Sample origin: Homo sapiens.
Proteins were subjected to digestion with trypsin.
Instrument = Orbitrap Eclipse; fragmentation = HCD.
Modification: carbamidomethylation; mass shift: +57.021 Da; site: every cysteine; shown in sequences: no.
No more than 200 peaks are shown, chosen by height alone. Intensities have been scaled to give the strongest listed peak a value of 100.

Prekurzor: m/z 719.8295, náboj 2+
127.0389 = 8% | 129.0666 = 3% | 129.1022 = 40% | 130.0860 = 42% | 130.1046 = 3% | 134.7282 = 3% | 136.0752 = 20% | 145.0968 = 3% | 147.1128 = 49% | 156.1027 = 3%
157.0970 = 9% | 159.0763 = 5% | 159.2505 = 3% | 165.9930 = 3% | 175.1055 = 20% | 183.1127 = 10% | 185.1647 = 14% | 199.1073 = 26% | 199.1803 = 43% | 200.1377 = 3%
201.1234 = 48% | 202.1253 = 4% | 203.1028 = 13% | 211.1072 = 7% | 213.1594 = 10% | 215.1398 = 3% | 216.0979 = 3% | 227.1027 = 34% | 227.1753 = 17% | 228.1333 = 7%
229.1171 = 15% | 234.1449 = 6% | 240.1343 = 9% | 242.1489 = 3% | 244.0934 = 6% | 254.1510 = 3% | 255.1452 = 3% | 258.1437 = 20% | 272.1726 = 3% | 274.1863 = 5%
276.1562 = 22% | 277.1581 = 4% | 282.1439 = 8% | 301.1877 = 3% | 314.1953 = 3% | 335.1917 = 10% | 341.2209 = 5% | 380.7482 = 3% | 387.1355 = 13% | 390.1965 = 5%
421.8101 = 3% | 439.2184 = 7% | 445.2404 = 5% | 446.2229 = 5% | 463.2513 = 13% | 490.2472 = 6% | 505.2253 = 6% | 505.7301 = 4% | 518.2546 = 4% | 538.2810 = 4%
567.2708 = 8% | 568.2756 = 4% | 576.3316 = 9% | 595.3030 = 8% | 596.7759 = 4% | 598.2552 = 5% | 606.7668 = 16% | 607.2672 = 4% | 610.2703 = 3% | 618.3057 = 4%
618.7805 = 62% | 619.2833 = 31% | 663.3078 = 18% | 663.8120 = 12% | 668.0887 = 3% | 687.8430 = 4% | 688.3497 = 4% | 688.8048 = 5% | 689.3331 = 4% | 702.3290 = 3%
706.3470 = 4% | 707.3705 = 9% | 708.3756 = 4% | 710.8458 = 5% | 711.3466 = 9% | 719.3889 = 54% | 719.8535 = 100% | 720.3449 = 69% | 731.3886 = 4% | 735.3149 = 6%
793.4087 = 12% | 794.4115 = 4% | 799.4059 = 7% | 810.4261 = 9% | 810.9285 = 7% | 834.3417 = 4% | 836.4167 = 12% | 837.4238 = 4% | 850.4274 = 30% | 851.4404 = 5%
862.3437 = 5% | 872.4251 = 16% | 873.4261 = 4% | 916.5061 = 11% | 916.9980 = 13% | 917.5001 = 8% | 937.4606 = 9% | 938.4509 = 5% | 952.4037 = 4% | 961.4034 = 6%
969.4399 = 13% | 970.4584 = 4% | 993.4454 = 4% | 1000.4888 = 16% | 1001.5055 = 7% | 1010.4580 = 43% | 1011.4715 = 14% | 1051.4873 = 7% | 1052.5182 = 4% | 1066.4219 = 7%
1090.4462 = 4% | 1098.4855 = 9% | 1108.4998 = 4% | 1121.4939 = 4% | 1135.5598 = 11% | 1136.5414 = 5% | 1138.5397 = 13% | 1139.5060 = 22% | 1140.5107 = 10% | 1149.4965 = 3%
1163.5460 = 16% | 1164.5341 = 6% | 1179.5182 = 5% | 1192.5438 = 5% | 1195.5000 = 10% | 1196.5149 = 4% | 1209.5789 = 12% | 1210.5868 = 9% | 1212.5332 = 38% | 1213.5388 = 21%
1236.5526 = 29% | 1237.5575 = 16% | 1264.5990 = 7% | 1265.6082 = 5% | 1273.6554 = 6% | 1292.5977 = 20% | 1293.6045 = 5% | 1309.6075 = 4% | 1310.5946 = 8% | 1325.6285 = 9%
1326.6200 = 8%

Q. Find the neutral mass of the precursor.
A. First m/z − 1.00728, then × 2: 1437.644 Da.

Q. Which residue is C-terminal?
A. Residue: lysine (K).

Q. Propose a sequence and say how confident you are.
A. TTPECGPTGYVEK
Confidence in the match: almost certain, 99%

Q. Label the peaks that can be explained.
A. 129.1022 [y1-H2O], 130.0860 [y1-NH3], 130.1046 [y1-H2O M+1], 136.0752 [imm. Y], 147.1128 [y1], 175.1055 [a2], 203.1028 [b2], 258.1437 [y2-H2O], 276.1562 [y2], 277.1581 [y2 M+1], 282.1439 [b3-H2O], 387.1355 [internal PEC], 538.2810 [y4], 595.3030 [y5], 610.2703 [y11-NH3++], 618.7805 [y11++], 619.2833 [y11++ M+1], 793.4087 [y7], 794.4115 [y7 M+1], 850.4274 [y8], 993.4454 [y9-NH3], 1010.4580 [y9], 1121.4939 [y10-H2O], 1139.5060 [y10], 1140.5107 [y10 M+1], 1236.5526 [y11], 1237.5575 [y11 M+1]